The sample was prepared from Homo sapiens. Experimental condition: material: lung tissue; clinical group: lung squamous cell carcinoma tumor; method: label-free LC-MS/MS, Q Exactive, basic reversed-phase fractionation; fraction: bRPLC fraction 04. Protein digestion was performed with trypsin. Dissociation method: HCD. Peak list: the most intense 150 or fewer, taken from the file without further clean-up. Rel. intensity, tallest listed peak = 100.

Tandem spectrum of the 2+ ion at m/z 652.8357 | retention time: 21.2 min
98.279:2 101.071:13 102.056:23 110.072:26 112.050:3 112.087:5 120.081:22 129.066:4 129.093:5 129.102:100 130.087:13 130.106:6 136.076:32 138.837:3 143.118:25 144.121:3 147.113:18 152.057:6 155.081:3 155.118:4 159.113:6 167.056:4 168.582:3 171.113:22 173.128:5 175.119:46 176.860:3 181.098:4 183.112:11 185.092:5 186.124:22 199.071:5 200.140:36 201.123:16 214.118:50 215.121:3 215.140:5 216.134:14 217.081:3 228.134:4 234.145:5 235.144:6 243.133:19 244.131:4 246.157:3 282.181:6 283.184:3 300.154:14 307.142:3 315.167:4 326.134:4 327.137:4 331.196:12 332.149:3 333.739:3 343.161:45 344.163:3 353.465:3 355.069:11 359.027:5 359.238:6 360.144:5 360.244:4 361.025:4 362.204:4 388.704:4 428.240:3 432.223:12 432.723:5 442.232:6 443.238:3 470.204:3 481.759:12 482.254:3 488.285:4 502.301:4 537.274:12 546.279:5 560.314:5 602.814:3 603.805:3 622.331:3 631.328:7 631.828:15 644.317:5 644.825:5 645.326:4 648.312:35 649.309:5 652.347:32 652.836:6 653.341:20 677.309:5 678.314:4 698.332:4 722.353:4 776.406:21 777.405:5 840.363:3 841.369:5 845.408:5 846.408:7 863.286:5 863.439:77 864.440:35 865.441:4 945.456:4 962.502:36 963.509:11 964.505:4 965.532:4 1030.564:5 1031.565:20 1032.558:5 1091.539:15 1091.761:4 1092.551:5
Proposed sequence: [+43.0058]-GLEVSKC[+57.0215]EIAR (near certain)
Calculated mass: 1303.6554 Da; Explained intensity: 42%; From protein: Coronin-1B (CORO1B, Q9BR76); Position in protein: 326-336; Species: Homo sapiens; Precursor neutral mass: 1303.657 Da
Explained peaks: y7+ 863.439; b2+ 214.118; y1+ 175.119; b3+ 343.161; y8+ 962.502; y7+ 13C 864.440; y5+ 648.312; immonium E 102.056; a2+ 186.124; y6+ 776.406; y9+ 1091.539; y7++ 432.223; y8++ 481.759; y9-H2O++ 537.274; y8+ 13C 963.509; y7-NH3+ 846.408; y3+ 359.238; b4+ 442.232; precursor++ 652.836; y7++ 13C 432.723; y9+ 13C 1092.551; y9++ 546.279; precursor-NH3++ 644.317; y6+ 13C 777.405; immonium R-NH3 112.087; a3+ 315.167; y7+ 13C2 865.441; y4+ 488.285; y6++ 388.704; y8+ 13C2 964.505; b3+ 13C 344.163; b2+ 13C 215.121; y10++ 602.814; b4+ 13C 443.238; y2+ 246.157